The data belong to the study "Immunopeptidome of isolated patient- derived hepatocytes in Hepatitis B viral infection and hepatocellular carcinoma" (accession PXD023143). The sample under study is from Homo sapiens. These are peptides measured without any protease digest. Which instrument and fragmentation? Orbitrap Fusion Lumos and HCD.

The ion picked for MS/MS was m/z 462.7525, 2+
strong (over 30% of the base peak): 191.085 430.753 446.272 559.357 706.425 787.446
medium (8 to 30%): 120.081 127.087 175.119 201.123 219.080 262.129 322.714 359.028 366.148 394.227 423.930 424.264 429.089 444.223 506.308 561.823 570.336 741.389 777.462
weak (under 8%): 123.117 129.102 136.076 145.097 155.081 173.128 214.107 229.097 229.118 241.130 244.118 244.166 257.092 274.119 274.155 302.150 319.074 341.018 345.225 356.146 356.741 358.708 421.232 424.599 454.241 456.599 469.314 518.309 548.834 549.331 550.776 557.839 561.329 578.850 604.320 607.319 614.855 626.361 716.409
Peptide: M[+15.9949]AFLTRVA
Reliability: 98%
Modifications: oxidation on M1
Molecular formula: C41H69N11O11S
Backbone bonds with an ion: 5 of 7
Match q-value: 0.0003
Source protein: Nuclear pore complex protein Nup205 (NUP205, Q92621)
Organism: Homo sapiens
Neutral mass: 923.490 Da
Peak identities: 706.425 y(6), 559.357 y(5), 191.085 a(2), 446.272 y(4), 430.753 precursor-CH4SO 2+, 777.462 y(7), 219.080 b(2), 366.148 b(3), 120.081 Imm-F, 302.150 b(3)-CH4SO, 345.225 y(3), 155.081 b(2)-CH4SO, 454.241 precursor-NH3 2+, 518.309 internal-FLTR